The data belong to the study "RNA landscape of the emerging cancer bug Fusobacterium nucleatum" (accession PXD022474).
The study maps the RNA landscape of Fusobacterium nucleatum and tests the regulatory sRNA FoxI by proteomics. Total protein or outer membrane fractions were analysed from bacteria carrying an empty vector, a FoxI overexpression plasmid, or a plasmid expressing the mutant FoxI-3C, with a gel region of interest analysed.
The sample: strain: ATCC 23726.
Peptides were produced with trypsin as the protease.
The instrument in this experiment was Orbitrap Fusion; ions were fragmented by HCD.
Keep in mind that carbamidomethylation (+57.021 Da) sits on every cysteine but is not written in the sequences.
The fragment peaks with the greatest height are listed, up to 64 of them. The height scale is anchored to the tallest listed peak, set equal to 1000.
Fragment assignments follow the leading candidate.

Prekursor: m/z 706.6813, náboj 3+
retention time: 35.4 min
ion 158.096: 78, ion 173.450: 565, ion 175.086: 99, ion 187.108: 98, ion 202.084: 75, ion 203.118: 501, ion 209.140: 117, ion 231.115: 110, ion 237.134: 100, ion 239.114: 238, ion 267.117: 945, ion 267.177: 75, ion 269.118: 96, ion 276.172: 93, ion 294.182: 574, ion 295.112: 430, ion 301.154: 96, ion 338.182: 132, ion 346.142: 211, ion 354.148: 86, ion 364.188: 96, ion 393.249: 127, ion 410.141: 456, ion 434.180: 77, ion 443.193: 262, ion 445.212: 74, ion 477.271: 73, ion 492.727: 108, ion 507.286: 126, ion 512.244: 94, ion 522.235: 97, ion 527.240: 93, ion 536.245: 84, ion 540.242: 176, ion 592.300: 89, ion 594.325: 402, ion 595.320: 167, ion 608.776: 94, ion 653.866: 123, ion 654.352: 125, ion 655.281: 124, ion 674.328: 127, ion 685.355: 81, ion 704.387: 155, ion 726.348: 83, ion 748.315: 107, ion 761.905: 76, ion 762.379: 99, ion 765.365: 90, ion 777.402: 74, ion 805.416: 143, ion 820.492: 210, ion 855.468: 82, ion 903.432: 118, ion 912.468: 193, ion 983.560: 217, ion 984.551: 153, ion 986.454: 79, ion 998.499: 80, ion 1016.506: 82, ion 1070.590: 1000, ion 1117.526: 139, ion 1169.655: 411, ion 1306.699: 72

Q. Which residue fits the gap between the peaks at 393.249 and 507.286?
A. The peaks are 114.037 apart, matching asparagine (N) with residue mass 114.043.

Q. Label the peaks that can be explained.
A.
- y2+, 294.18
- y3+, 393.25
- y4+, 507.29
- y5+, 594.33
- y7+, 820.49
- y8+, 983.56
- y9+, 1070.59
- y10+, 1169.66
- y11+, 1306.70
- y11++, 653.87
- y12++, 704.39
- y13++, 761.91
- y14++, 805.42
- y16++, 912.47
- b2+, 295.11
- b3+, 410.14
- b17++, 986.45
- y2-H2O+, 276.17
- b2-CH4SO+, 231.12
- b3-CH4SO+, 346.14
- b4-CH4SO+, 445.21
- b7-CH4SO+, 748.32
- a2+, 267.12
- int(VS), 187.11
- int(SN), 202.08
- int(HV-CO), 209.14
- int(HV), 237.13
- int(TH), 239.11
- int(SNV), 301.15
- int(THV), 338.18
- int(SYL), 364.19
- int(SYLI), 477.27

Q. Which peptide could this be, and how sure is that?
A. M(ox)FDVSN(deam)THVSYLISNVFK, 98%

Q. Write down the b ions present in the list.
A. b2, b3 and b17.

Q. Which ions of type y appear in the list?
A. y2, y3, y4, y5, y7, y8, y9, y10, y11, y12, y13, y14 and y16.